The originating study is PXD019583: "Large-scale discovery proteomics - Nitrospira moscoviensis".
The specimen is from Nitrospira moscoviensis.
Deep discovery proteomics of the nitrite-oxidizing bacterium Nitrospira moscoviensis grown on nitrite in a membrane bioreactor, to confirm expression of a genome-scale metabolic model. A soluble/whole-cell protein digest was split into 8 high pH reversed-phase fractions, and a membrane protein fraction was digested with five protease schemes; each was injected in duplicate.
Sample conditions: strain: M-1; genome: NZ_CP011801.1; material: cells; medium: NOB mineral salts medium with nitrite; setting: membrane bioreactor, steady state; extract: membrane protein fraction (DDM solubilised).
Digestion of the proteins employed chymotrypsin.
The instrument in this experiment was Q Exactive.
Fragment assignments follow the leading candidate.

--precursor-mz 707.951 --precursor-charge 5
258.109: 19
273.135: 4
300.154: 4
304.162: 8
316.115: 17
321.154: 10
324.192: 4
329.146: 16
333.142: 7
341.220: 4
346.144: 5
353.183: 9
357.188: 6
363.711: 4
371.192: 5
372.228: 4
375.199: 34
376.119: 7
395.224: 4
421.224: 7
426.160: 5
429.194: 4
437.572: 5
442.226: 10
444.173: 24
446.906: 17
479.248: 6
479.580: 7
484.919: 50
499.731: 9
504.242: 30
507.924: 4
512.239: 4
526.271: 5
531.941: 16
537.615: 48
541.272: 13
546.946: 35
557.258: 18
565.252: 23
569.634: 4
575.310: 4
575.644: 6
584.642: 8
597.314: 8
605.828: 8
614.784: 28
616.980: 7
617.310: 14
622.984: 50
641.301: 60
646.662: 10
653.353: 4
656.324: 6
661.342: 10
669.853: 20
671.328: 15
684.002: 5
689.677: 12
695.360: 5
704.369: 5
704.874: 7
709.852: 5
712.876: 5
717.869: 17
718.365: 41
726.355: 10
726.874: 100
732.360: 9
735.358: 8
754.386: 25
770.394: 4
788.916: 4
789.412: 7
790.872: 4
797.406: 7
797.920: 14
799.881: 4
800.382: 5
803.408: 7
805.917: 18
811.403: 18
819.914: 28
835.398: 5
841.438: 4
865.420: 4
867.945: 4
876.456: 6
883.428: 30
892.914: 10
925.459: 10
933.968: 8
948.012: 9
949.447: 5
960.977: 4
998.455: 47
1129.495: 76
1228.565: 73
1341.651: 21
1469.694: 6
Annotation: 304.162 (y2); 375.199 (y3); 504.242 (y4); 641.301 (y5); 321.154 (y5 2+); 754.386 (y6); 883.428 (y7); 998.455 (y8); 499.731 (y8 2+); 1129.495 (y9); 565.252 (y9 2+); 1228.565 (y10); 614.784 (y10 2+); 1341.651 (y11); 671.328 (y11 2+); 735.358 (y12 2+); 799.881 (y13 2+); 835.398 (y14 2+); 892.914 (y15 2+); 949.447 (y16 2+); 357.188 (b3); 363.711 (b6 2+); 841.438 (b7); 421.224 (b7 2+); 605.828 (b11 2+); 669.853 (b12 2+); 446.906 (b12 3+); 726.874 (b13 2+); 484.919 (b13 3+); 819.914 (b14 2+); 546.946 (b14 3+); 876.456 (b15 2+); 584.642 (b15 3+); 933.968 (b16 2+); 622.984 (b16 3+); 646.662 (b17 3+); 689.677 (b18 3+); 732.360 (b19 3+); 865.420 (y7-H2O); 726.355 (y12-H2O 2+); 790.872 (y13-H2O 2+); 597.314 (b11-NH3 2+); 661.342 (b12-NH3 2+); 717.869 (b13-H2O 2+); 718.365 (b13-NH3 2+); 811.403 (b14-NH3 2+); 867.945 (b15-NH3 2+); 925.459 (b16-NH3 2+); 960.977 (b17-NH3 2+); 258.109 (int EQ); 300.154 (int LDA); 316.115 (int DAE); 329.146 (int AEQ); 341.220 (int QIV); 346.144 (int VMD); 353.183 (int EQI-H2O); 371.192 (int EQI); 376.119 (int MDE); 444.173 (int DAEQ); 800.382 (y13 2+ isotope)
Match: EARGRRDGQALQNWLDAEQIVMDEIHEARE (0.99)
Modifications: none
Formula: C147H235N49O51S
Theoretical neutral mass: 3534.7022 Da
Matched intensity: 78%
Bonds covered: 21 of 29
Species: Nitrospira moscoviensis